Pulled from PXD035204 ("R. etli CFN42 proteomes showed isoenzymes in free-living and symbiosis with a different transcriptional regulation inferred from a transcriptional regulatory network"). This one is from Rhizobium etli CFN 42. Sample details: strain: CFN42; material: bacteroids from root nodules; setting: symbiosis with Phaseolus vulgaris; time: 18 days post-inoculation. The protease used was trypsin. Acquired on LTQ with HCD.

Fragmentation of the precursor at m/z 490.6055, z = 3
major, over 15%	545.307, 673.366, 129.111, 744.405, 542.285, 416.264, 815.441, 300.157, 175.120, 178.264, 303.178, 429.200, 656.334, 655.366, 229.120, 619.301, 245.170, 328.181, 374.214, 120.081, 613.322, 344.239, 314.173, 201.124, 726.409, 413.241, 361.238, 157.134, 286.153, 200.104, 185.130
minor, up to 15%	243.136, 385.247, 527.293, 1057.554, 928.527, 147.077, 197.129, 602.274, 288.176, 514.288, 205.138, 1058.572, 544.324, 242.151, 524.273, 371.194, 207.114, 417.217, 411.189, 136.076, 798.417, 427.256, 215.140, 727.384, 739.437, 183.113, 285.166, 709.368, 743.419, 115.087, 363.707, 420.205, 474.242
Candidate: LDAIEIAAQQ[Deamidated]LQR (highly likely, 90%) / LDAIEIAAQ[Deamidated]QLQR (less likely, 5%)
Elemental formula: C63H108N18O22 | Precursor error: +4.2 ppm | Matched intensity: 66% | Backbone bonds with an ion: 11 of 12 | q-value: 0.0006 | Neutral mass: 1468.795 Da | Residues whose order the peaks leave open: L1-D2
What each peak is (first sequence): y4 (545.307), y5 (673.366), y6 (744.405), b5 (542.285), y3 (416.264), y7 (815.441), b3 (300.157), y1 (175.120), y2 (303.178), int(DAIE) (429.200), y5-NH3 (656.334), b6 (655.366), b2 (229.120), int(AIE) (314.173), a2 (201.124), b7 (726.409), b4 (413.241), int(AI-CO) (157.134), y2-NH3 (286.153), int(AQ) (200.104), int(AI) (185.130), int(IE) (243.136), a4 (385.247), y4-H2O (527.293), y8 (928.527), a5 (514.288), int(LQ) (242.151), b5-H2O (524.273), int(QQ[Deamidated]L) (371.194), y7-NH3 (798.417), int(AIEI) (427.256), int(IE-CO) (215.140), y6-NH3 (727.384)